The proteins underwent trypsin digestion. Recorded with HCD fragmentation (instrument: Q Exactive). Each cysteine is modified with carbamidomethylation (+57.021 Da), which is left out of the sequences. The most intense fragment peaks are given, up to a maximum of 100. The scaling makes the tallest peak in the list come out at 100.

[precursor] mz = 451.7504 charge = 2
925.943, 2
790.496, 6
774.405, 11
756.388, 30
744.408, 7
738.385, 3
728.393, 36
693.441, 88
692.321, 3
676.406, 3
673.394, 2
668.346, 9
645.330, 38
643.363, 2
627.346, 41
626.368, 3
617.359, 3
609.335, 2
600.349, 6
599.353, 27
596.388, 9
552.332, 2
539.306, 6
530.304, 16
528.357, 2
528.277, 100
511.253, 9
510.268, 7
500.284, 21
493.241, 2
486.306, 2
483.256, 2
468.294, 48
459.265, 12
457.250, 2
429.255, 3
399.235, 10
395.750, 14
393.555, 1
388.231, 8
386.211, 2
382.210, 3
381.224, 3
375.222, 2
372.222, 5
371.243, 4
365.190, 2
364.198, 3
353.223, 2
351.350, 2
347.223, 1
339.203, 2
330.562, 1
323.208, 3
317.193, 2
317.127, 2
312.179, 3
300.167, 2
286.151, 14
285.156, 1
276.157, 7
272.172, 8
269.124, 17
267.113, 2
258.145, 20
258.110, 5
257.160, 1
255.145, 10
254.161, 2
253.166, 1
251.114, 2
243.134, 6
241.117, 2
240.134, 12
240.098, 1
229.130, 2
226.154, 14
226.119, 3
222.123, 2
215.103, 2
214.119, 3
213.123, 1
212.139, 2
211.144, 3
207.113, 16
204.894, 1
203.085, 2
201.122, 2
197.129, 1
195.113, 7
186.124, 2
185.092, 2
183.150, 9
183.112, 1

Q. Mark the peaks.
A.
mz,ion
258.145,y2-H2O+
269.124,b2-NH3+
276.157,y2+
286.151,b2+
371.243,a3+
375.222,y3+
381.224,b3-H2O+
382.210,b3-NH3+
399.235,b3+
500.284,a4+
510.268,b4-H2O+
511.253,b4-NH3+
528.277,b4+
599.353,a5+
609.335,b5-H2O+
627.346,b5+
728.393,a6+
738.385,b6-H2O+
756.388,b6+

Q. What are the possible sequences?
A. ERLEVEK, near certain
Likely interfering peptide: IPPKPVPR [z=2] - b2+ 211.144, y2+ 272.172, y4+ 468.294, y5+ 596.388, y6+ 693.441, y7+ 790.496